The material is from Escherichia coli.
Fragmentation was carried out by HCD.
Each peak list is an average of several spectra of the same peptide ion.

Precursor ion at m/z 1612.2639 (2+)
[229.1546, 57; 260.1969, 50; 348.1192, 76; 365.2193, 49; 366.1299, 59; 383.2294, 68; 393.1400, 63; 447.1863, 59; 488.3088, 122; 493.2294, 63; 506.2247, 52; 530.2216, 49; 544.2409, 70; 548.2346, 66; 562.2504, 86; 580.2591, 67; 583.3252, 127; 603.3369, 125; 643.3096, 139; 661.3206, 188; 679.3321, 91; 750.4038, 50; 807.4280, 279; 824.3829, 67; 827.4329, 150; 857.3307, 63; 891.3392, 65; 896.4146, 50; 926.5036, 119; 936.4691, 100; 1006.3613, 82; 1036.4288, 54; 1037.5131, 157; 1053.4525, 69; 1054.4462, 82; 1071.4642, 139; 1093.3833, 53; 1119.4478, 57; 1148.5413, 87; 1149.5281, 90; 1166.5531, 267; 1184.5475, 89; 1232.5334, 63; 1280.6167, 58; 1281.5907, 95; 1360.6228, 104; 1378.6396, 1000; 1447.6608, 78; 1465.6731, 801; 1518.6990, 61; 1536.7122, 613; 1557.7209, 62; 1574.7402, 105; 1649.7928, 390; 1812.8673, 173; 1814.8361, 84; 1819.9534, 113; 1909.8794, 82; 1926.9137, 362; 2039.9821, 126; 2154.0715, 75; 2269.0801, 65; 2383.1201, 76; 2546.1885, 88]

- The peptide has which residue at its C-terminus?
  Lysine, K.

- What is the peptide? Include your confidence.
  - TIYDSVYNDLINYLASPDETEGFDDLIK	99%

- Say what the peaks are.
  * 1378.6396 = y(12)
* 1465.6731 = y(13)
* 1536.7122 = y(14)
* 1649.7928 = y(15)
* 1926.9137 = y(17)
* 807.4280 = y(7)
* 1166.5531 = y(10)
* 661.3206 = b(6)-H2O
* 1812.8673 = y(16)
* 1037.5131 = y(9)
* 1071.4642 = b(9)
* 2039.9821 = y(18)
* 603.3369 = y(5)
* 488.3088 = y(4)
* 1574.7402 = b(13)
* 1360.6228 = y(12)-H2O
* 936.4691 = y(8)
* 1281.5907 = y(11)
* 679.3321 = b(6)
* 1149.5281 = y(10)-NH3
* 1184.5475 = b(10)
* 1148.5413 = y(10)-H2O
* 562.2504 = b(5)-H2O
* 1054.4462 = b(9)-NH3
* 1909.8794 = y(17)-NH3
* 1447.6608 = y(13)-H2O
* 348.1192 = internal-YDS-H2O
* 1053.4525 = b(9)-H2O
* 580.2591 = b(5)
* 824.3829 = b(7)-H2O
* 493.2294 = b(4)
* 393.1400 = internal-YND
* 1557.7209 = b(13)-NH3
* 1518.6990 = y(14)-H2O
* 366.1299 = internal-YDS
* 1280.6167 = b(11)-NH3
* 506.2247 = internal-YNDL
* 750.4038 = y(6)
* 260.1969 = y(2)

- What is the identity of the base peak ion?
  The signal at m/z 1378.6396 is annotated y(12): the last 12 residues (PDETEGFDDLIK), charge 1+.

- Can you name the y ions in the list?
  y2, y4, y5, y6, y7, y8, y9, y10, y11, y12, y13, y14, y15, y16, y17 and y18.

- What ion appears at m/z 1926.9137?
  The ion y(17) gives the peak at m/z 1926.9137; it corresponds to the last 17 residues (NYLASPDETEGFDDLIK), charge 1+.